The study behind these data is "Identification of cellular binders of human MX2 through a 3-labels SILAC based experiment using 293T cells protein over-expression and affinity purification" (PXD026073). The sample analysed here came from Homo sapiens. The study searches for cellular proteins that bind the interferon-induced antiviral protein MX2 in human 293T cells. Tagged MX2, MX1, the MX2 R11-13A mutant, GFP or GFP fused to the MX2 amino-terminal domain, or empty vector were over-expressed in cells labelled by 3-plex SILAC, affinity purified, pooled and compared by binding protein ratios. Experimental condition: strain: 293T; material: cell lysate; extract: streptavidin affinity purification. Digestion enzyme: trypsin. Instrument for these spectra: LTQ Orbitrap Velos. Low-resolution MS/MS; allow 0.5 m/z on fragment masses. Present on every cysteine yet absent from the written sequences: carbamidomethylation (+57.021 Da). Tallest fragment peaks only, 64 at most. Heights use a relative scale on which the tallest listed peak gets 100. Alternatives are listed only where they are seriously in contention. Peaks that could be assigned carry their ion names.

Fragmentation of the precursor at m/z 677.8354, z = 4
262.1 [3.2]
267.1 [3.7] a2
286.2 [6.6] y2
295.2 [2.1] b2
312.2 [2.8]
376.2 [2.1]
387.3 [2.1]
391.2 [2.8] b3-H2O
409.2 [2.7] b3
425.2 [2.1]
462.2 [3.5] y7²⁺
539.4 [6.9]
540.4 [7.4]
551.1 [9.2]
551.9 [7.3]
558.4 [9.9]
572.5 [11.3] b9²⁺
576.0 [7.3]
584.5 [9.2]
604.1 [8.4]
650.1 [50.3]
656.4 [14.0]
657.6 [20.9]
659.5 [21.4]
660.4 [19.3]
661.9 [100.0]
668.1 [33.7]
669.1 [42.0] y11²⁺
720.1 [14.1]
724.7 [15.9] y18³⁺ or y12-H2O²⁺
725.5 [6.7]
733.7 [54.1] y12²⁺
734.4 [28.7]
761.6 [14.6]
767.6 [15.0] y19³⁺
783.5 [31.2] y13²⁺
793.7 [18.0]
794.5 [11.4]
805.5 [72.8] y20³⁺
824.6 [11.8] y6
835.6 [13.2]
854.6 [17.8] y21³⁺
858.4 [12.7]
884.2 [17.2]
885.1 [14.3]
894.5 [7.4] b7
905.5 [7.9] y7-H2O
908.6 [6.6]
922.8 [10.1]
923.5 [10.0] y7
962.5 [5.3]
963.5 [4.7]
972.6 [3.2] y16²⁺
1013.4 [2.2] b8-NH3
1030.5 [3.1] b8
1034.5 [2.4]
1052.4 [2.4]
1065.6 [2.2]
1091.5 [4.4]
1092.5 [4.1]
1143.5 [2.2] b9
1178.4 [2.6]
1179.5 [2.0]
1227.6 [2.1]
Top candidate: M[Oxidation]FNQDIEK[Label:13C(6)15N(2)]LVEGEEVVR[Label:13C(6)15N(4)]ENETR[Label:13C(6)15N(4)] (very strong)
Modified residues: oxidation on M1, a heavy SILAC label on K8, a heavy SILAC label on R17 and a heavy SILAC label on R22 | Share of listed intensity explained: 38% | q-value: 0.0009